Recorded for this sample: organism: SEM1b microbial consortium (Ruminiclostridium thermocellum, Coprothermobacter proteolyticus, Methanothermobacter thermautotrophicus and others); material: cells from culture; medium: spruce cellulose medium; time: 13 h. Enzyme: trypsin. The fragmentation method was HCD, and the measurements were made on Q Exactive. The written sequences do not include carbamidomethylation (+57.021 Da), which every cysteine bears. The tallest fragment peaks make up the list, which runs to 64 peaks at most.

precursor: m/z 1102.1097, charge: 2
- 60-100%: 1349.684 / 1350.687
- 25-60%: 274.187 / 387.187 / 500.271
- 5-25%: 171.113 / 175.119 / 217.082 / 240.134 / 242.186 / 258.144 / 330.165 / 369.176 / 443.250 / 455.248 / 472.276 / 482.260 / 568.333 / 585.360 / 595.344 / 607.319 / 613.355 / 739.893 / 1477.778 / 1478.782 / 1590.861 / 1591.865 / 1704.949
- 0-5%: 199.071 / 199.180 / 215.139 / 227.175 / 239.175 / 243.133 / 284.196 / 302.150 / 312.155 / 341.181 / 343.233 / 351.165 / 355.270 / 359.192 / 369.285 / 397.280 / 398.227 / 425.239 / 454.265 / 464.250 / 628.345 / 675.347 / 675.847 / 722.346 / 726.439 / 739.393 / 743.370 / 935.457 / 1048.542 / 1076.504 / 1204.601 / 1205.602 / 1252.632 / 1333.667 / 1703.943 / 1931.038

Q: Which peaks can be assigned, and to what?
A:
| m/z | ion |
|---|---|
| 175.119 | y1 |
| 274.187 | y2 |
| 607.319 | y5 |
| 722.346 | y6 |
| 935.457 | y8 |
| 1048.542 | y9 |
| 1252.632 | y11 |
| 1349.684 | y12 |
| 675.347 | y12^2 |
| 1477.778 | y13 |
| 739.393 | y13^2 |
| 1590.861 | y14 |
| 1703.943 | y15 |
| 171.113 | b2 |
| 258.144 | b3 |
| 387.187 | b4 |
| 500.271 | b5 |
| 613.355 | b6 |
| 726.439 | b7 |
| 240.134 | b3-18 |
| 369.176 | b4-18 |
| 482.260 | b5-18 |
| 595.344 | b6-18 |
| 359.192 | a4 |
| 472.276 | a5 |
| 585.360 | a6 |
| 199.071 | int SE-18 |
| 199.180 | int II-28 |
| 215.139 | int EI-28 |
| 217.082 | int SE |
| 227.175 | int II |
| 242.186 | int LK |
| 243.133 | int EI |
| 302.150 | int PGF |
| 312.155 | int ISE-18 |
| 330.165 | int ISE |
| 355.270 | int ILK |
| 443.250 | int ISEI |
| 628.345 | int PGFINV |
| 675.847 | y12^2 M+1 |
| 739.893 | y13^2 M+1 |
| 1350.687 | y12 M+1 |
| 1478.782 | y13 M+1 |
| 1591.865 | y14 M+1 |

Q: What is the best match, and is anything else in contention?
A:
#1 GISEIILKPGFINVDFADVR (99%)